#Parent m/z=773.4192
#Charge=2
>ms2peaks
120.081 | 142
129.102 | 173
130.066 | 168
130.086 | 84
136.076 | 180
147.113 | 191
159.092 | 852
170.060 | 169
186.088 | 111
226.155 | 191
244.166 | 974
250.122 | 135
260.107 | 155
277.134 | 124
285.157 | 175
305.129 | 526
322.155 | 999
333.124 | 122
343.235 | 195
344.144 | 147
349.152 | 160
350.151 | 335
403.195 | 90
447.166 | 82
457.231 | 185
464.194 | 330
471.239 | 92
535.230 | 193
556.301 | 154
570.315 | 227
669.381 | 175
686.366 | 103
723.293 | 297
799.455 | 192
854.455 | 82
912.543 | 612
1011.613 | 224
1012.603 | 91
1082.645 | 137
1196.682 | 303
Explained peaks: 147.113 is y1, 244.166 is y2, 343.235 is y3, 686.366 is y6, 799.455 is y7, 912.543 is y8, 1011.613 is y9, 1082.645 is y10, 1196.682 is y11, 350.151 is b2, 464.194 is b3, 535.230 is b4, 129.102 is y1-H2O, 130.086 is y1-NH3, 226.155 is y2-H2O, 447.166 is b3-NH3, 322.155 is a2, 186.088 is NA internal, 285.157 is NAV internal, 344.144 is DEV internal, 349.152 is YNA internal, 457.231 is LDEV internal, 136.076 is Y immonium, 159.092 is W immonium
Matches:
* WYNAVLLDEVVPK, probability 99%
Modified residues: none
Molecular formula: C74H112N16O20
Calculated monoisotopic mass: 1544.8239 Da
Error: -0.0 ppm
Matched intensity: 72%
Source protein: 14-3-3-like protein, putative (Tb11.01.1290, Q383X6)
Residues: 7-19
Protein's organism: Trypanosoma brucei
Order not shown by the fragments: W1-Y2, D8-V10

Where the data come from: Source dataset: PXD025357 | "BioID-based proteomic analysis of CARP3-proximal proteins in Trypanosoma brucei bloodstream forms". Taxonomy: Trypanosoma brucei. Conditions of this sample: material: cells; time: bloodstream form. The protease here was trypsin. What were the spectra measured on? Q Exactive. The peak lists were processed by MaxQuant, which moves fragments of known charge to their 1+ m/z.